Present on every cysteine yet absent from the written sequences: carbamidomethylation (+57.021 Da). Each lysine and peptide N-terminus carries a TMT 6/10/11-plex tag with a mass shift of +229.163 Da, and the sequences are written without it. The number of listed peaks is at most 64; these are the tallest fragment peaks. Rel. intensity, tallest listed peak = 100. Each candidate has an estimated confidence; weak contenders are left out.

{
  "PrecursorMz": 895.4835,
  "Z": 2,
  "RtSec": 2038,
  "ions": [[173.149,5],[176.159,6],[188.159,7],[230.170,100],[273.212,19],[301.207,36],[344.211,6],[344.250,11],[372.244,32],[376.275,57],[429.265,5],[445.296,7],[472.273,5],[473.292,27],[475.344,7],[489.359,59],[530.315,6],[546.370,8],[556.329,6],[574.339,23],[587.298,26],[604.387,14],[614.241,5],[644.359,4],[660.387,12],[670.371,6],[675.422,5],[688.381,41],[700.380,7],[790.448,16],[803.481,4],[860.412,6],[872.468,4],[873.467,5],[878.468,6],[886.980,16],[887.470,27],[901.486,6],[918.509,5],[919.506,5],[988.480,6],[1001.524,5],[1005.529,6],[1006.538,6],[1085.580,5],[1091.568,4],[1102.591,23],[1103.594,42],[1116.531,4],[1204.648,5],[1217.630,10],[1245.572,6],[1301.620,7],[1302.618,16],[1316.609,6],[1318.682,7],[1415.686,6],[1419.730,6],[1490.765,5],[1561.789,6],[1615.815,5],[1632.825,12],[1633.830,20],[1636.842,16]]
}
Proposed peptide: AATTNPSQGEDLK, near certain, 99%
Modifications: only the fixed ones; Theoretical neutral mass: 1788.9623 Da; Precursor mass error: -5.5 ppm; Share of listed intensity explained: 61%; Backbone bonds with an ion: 10 of 12; Residues whose order the peaks leave open: P6-S7, G9-E10
Identified fragments:
  230.170 whole tag
  273.212 a1
  301.207 b1
  344.250 a2
  372.244 b2
  376.275 y1
  445.296 a3
  473.292 b3
  489.359 y2
  556.329 b4-H2O
  574.339 b4
  604.387 y3
  614.241 internal PSQGED
  660.387 a5
  670.371 b5-H2O
  688.381 b5
  790.448 y5
  872.468 b7
  886.980 precursor-NH3++
  901.486 y6-NH3
  918.509 y6
  919.506 y6 iso1
  1102.591 y8
  1301.620 b11
Further peaks fit a co-eluting peptide: NQDLCQQEAVK, 2+, precursor 895.98. Ions: b2 472.273, y2 475.344, b3 587.298, y4 675.422, b4 700.380, y5 803.481, b5 860.412, y7 1091.568, b7 1116.531, y8 1204.648, b8 1245.572, b9 1316.609, b10 1415.686

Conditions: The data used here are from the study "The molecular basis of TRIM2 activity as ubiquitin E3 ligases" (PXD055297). The study covers Homo sapiens and Mus musculus. Sample conditions: method: TMT isobaric labelling, high pH reversed-phase fractionation, nanoLC-MS/MS DDA; fraction: fraction 7. The peptides come from proteins digested with trypsin. The technique used to fragment the peptides was HCD.